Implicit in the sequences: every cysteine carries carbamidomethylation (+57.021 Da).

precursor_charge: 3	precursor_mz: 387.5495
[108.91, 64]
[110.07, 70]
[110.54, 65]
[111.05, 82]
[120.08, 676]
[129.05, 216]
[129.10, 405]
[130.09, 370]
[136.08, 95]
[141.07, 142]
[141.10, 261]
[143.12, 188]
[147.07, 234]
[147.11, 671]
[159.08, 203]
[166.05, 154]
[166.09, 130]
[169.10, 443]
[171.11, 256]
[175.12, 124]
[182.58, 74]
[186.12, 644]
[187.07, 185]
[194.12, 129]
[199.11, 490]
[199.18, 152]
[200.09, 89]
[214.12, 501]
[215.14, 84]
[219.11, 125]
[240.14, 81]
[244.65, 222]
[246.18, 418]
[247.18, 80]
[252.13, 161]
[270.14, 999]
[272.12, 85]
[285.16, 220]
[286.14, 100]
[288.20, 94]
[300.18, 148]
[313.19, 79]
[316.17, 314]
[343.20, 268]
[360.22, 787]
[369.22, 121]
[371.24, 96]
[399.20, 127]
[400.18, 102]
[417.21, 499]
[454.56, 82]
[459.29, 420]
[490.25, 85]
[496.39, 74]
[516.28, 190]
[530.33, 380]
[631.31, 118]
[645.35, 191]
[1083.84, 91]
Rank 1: TPAFVDAVNVK
Estimated probability: 0.99
Monoisotopic mass: 1159.6237 Da | Precursor mass error: +2.5 ppm | Precursor neutral mass: 1159.627 Da
Matched peaks:
F immonium	120.08
y(1)-H2O	129.10
y(1)-NH3	130.09
int. PA-CO	141.10
y(1)	147.11
int. DA-CO	159.08
int. PA	169.10
a(2)	171.11
int. VN-CO	186.12
int. DA	187.07
b(2)	199.11
int. VN	214.12
int. AF	219.11
y(2)	246.18
b(3)-H2O	252.13
b(3)	270.14
int. AVN	285.16
int. VDA	286.14
int. VNV	313.19
int. PAF	316.17
y(3)-NH3	343.20
y(3)	360.22
b(4)-H2O	399.20
int. DAVN	400.18
b(4)	417.21
y(4)	459.29
b(5)	516.28
y(5)	530.33
b(6)	631.31
y(6)	645.35

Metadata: Protease used: trypsin. Note that the data were acquired on Q Exactive HF with HCD fragmentation.